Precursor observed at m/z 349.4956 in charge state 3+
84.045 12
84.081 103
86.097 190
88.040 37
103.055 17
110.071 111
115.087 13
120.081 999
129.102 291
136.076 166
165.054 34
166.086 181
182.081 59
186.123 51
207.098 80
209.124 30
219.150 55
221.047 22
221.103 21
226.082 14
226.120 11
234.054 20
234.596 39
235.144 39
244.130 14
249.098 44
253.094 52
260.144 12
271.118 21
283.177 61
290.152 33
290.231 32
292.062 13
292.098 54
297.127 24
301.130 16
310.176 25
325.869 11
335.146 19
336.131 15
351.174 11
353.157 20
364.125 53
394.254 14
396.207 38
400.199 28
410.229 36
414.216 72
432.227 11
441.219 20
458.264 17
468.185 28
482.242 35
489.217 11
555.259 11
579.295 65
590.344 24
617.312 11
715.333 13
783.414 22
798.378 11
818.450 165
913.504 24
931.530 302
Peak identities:
y1+ 166.086
y2+ 297.127
y4+ 482.242
y5+ 579.295
y5++ 290.152
b3+ 353.157
b4+ 468.185
b4++ 234.596
b3-H2O+ 335.146
b3-NH3+ 336.131
b4-NH3++ 226.082
internal-PGK 283.177
internal-PGKM 414.216
Imm-Q-NH3 84.045
Imm-K-NH3 84.081
Imm-D 88.040
Imm-H 110.071
Imm-F 120.081
Assignment: SQHDPGKMF
Probability correct: 99%
Close rivals: none
Mass error: -0.1 ppm
Bond coverage: 5 of 8
Species: Homo sapiens
Neutral mass: 1045.465 Da
Stretches of unproven order: S1-H3, G6-K7

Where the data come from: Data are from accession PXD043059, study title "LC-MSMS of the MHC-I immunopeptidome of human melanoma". This one is from Homo sapiens. Experimental condition: extract: MHC class I immunoprecipitated peptides. Take into account that no protease digestion was applied to these peptides. Data acquired on orbitrap.